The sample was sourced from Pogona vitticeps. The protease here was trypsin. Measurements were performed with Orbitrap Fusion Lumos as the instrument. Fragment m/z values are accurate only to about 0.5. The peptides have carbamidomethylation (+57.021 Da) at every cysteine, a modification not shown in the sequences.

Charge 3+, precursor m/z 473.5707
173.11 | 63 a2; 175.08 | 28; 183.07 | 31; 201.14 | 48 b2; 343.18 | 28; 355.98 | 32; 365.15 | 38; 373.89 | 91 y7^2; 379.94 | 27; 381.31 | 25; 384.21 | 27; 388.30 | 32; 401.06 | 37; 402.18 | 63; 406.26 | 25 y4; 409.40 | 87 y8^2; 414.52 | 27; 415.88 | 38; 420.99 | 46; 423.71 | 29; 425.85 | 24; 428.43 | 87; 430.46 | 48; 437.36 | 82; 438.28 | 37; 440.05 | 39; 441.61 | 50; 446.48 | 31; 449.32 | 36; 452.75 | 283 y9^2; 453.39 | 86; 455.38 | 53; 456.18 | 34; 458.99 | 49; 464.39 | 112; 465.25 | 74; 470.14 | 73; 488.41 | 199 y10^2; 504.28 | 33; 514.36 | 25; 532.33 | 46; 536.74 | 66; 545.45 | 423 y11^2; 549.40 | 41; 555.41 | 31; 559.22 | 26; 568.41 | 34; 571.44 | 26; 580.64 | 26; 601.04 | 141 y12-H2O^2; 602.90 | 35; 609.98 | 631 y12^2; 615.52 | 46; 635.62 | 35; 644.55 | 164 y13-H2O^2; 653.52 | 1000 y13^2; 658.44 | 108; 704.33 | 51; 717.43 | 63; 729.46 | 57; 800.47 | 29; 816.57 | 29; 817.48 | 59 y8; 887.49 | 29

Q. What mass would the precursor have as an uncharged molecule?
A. The value is 1417.690 Da, the product of (m/z − 1.00728) and 3.

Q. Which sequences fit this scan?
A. LSENASAPSRGSSR - 0.99